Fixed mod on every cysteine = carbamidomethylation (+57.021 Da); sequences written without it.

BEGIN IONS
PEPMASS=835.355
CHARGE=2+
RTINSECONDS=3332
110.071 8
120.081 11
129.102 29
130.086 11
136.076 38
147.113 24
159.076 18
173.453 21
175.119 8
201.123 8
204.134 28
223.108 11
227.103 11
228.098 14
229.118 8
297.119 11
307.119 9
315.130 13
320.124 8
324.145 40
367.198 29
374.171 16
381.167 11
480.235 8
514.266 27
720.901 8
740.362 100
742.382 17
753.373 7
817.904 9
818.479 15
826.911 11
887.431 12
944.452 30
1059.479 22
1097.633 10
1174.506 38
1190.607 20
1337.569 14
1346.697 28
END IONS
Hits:
- ASSSYDDGFPEFYGK - 99%
Chemical formula: C76H100N16O27
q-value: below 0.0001
Observed mass: 1668.695 Da
Residues the ladder does not order: A1-S2, P10-E11
Peak assignments:
120.08  imm(F)
129.10  y1-H2O
130.09  y1-NH3
136.08  imm(Y)
147.11  y1
159.08  b2
204.13  y2
227.10  internal-PE
228.10  b3-H2O
315.13  b4-H2O
320.12  internal-DGF
367.20  y3
374.17  internal-FPE
514.27  y4
740.36  y6
887.43  y7
944.45  y8
1059.48  y9
1174.51  y10
1337.57  y11

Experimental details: The study's record names Sulfurospirillum multivorans and Sulfurospirillum cavolei NBRC 109482. Proteomics of Sulfurospirillum multivorans and Sulfurospirillum cavolei to study fermentative hydrogen production. Cells were grown on pyruvate alone (fermentation) or pyruvate with fumarate as electron acceptor (respiration), and their proteomes were compared to identify the hydrogenase and enzymes involved in fermentation. Recorded for this sample: material: cells; extract: crude extract, short SDS gel cleanup. Protease used: trypsin. Instrument: Orbitrap Fusion (fragmentation by HCD).